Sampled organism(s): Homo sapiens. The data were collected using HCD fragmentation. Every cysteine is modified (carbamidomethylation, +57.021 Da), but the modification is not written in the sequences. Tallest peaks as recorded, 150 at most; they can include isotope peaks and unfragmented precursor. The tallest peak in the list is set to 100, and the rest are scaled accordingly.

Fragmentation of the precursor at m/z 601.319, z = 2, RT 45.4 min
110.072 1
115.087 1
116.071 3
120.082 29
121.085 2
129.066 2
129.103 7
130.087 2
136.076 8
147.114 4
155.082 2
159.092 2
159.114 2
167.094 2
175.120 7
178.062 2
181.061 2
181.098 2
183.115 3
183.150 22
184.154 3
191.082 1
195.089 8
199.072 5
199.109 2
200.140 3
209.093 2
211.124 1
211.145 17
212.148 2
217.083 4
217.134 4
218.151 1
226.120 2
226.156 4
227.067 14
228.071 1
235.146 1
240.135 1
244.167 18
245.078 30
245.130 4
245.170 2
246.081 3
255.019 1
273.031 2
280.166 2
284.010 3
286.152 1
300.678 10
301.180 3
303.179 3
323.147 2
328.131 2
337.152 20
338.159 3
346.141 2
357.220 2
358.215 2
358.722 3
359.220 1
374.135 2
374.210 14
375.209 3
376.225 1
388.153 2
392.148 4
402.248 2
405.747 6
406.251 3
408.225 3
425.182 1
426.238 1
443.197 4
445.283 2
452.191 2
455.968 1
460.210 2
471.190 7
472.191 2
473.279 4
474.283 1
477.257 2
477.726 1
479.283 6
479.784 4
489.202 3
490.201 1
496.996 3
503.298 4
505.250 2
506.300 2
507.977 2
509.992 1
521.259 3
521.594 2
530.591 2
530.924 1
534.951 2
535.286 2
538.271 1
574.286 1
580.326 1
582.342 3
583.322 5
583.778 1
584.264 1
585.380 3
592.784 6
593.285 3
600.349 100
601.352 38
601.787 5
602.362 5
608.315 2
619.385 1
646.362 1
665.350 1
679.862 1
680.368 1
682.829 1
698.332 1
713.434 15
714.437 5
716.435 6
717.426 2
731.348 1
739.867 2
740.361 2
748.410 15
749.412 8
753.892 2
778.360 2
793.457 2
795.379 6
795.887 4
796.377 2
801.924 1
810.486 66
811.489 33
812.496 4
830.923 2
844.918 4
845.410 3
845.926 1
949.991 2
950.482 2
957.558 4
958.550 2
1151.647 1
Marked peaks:
mz,ion
175.120,y1 +R
303.179,y2 +Q
402.248,y3 +V
503.298,y4 +T
300.678,y5^2+ +P
713.434,y6 +L
357.220,y6^2+
810.486,y7 +P
405.747,y7^2+
957.558,y8 +F
479.283,y8^2+
245.078,b2 +ED
392.148,b3 +F
489.202,b4 +P
286.152,y2-17
582.342,y5-18
583.322,y5-17
793.457,y7-17
227.067,b2-18
374.135,b3-18
471.190,b4-18
217.083,a2
181.098,int PT-18
183.150,int PL-28
199.109,int PT
211.145,int PL
217.134,int FP-28
245.130,int FP
358.215,int FPL
426.238,int PTVQ
120.082,imm F
121.085,imm F isotope
184.154,int PL-28 isotope
212.148,int PL isotope
228.071,b2-18 isotope
246.081,b2 isotope
301.180,y5^2+ isotope
406.251,y7^2+ isotope
472.191,b4-18 isotope
479.784,y8^2+ isotope
490.201,b4 isotope
714.437,y6 isotope
811.489,y7 isotope
812.496,y7 2nd isotope
Shortlist:
1. EDFPLPTVQR	99%
Modifications: none
Bonds covered: 8 of 9
Observed mass: 1200.623 Da